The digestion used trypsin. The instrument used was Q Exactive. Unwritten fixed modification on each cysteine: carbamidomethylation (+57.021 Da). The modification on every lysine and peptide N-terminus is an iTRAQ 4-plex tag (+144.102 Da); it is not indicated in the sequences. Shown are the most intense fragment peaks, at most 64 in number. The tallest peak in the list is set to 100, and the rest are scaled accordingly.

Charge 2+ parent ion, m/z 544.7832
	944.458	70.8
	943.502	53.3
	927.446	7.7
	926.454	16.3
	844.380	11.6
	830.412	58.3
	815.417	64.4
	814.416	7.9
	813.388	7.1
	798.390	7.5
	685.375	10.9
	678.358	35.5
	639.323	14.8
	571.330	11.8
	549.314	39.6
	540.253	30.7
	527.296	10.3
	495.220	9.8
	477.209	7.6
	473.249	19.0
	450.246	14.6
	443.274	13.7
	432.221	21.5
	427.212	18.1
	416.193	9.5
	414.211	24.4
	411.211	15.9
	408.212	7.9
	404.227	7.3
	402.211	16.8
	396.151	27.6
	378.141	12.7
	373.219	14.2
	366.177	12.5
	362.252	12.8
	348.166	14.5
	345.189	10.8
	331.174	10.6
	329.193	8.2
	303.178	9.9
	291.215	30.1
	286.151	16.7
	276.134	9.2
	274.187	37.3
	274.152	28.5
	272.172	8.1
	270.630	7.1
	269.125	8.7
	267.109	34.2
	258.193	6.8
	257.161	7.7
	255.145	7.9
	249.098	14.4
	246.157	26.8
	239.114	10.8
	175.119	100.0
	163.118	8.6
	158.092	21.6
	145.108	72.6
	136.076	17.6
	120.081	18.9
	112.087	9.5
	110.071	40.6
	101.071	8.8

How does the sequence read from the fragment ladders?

In neutral form, the 2+ precursor at m/z 544.7832 has a mass of 1087.552 Da.

The y ions, taken from the C-terminus, build up from water plus a proton (19.018):
y1 175.119: +156.101 = R
y2 303.178: +128.059 = Q
y3 450.246: +147.068 = F
y4 549.314: +99.068 = V
y5 678.358: +129.044 = E
y6 815.417: +137.059 = H
Whole peptide (MH+) minus the last y ion: 273.14 = E with the terminal +144.10

With a proton (1.007) as the starting point, the b ladder from the N-terminus reads:
b1 274.152: +273.145 = E with the terminal +144.10
b2 411.211: +137.059 = H
b3 540.253: +129.042 = E
b4 639.323: +99.070 = V
Beyond the last b ion, up to the whole peptide (MH+, less water): 431.23 = a stretch of undetermined residues

The peptide EHEVFQR is the match, with a theoretical mass of 1087.553 Da.

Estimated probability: 99%
Peak labels: y1 (175.119) | y2 (303.178) | y3 (450.246) | y4 (549.314) | y5 (678.358) | y6 (815.417) | y6²⁺ (408.212) | b1 (274.152) | b2 (411.211) | b3 (540.253) | b4 (639.323) | y1-NH3 (158.092) | y2-NH3 (286.151) | y6-NH3 (798.390) | a1 (246.157) | HEV-H2O internal (348.166) | HEV internal (366.177) | immonium Q (101.071) | immonium H (110.071) | immonium R-NH3 (112.087) | immonium F (120.081) | tag ion (145.108)